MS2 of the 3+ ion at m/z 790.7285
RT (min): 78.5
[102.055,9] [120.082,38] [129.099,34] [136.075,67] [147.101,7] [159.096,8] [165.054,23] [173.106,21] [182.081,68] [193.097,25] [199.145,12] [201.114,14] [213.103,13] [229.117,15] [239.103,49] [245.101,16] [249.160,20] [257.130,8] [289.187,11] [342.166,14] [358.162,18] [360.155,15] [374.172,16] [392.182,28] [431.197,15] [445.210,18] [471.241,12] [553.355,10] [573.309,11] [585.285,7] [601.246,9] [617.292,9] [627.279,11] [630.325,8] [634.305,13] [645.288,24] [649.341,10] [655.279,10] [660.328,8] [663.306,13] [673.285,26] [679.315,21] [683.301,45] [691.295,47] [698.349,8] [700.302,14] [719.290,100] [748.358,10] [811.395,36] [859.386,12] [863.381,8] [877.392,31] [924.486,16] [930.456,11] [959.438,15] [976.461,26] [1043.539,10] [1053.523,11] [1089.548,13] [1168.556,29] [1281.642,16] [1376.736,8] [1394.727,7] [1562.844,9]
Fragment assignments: 182.081 (y1 +Y), 239.103 (y2 +G), 683.301 (y6), 811.395 (y7 +K), 924.486 (y8 +L), 1053.523 (y9 +E), 1168.556 (y10 +D), 1281.642 (y11 +I), 1394.727 (y12 +L), 392.182 (b3 +IYD), 634.305 (b5 +LE), 748.358 (b6 +N), 877.392 (b7 +E), 976.461 (b8 +V), 1089.548 (b9 +L), 374.172 (b3-H2O), 859.386 (b7-H2O), 959.438 (b8-NH3), 249.160 (a2), 229.117 (internal DL), 358.162 (internal DLE), 445.210 (internal PEFA), 102.055 (imm. E), 120.082 (imm. F), 136.075 (imm. Y)
Suggested sequence: IYDLENEVLIDELKPEFAGY
Estimated probability: 0.98
PTMs: none
Chemical formula: C110H164N22O36
Error: -1.8 ppm
Explained intensity: 49%
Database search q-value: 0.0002
Precursor neutral mass: 2369.164 Da
Peptide ends: one end was not made by the enzyme
Residues the ladder does not order: I1-D3, L4-E5, P15-A18

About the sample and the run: Proteins were digested with trypsin.